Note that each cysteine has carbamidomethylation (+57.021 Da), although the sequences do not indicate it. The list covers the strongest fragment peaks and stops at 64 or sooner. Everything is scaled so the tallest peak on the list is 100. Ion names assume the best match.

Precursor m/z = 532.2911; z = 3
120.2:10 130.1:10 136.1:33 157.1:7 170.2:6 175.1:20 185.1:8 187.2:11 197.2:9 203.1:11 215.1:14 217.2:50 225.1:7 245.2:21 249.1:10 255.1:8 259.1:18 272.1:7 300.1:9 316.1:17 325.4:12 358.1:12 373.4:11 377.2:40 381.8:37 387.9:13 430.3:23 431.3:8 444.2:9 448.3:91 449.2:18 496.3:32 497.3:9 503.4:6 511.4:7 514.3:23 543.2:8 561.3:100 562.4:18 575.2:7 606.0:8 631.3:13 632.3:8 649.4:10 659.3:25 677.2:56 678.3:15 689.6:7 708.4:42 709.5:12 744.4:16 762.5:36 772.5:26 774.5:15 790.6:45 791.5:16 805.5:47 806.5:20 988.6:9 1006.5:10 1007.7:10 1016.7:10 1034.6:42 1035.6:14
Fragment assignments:
y1+ 175.1
y3+ 377.2
y4+ 448.3
y5+ 561.3
y6+ 708.4
y7+ 805.5
y11++ 677.2
b3+ 358.1
b4+ 514.3
b6+ 790.6
b7++ 444.2
b8+ 1034.6
y1-H2O+ 157.1
y4-H2O+ 430.3
b2-H2O+ 225.1
b4-H2O+ 496.3
b5-H2O+ 659.3
b6-H2O+ 772.5
a2+ 215.1
a5+ 649.4
F immonium 120.2
Y immonium 136.1
y4+ 13C 449.2
y5+ 13C 562.4
y6+ 13C 709.5
b6+ 13C 791.5
y7+ 13C 806.5
b8+ 13C 1035.6
Candidates:
1. ELDRYLPFLATTR	99%
Modified residues: none; Elemental formula: C73H115N19O21; Monoisotopic mass: 1593.8515 Da; Error: -0.0 ppm; Bonds covered: 9 of 12; Residues the ladder does not order: E1-L2, Y5-L6

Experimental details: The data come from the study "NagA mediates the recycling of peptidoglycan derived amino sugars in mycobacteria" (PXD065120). The sample was prepared from Mycolicibacterium smegmatis. Cells grown in 7H9 to OD600 0.8, lysed by lysozyme, bead-beating and sonication; proteins run briefly on SDS-PAGE, in-gel trypsin digestion; nanoLC on Orbitrap Fusion, HCD, label-free. Conditions of this sample: material: whole cells; medium: Middlebrook 7H9; time: mid-exponential phase (OD600 0.8); genotype: wild type. The peptides result from digestion with trypsin. MS used: Orbitrap Fusion. MS2 resolution: low (0.5 m/z tolerance).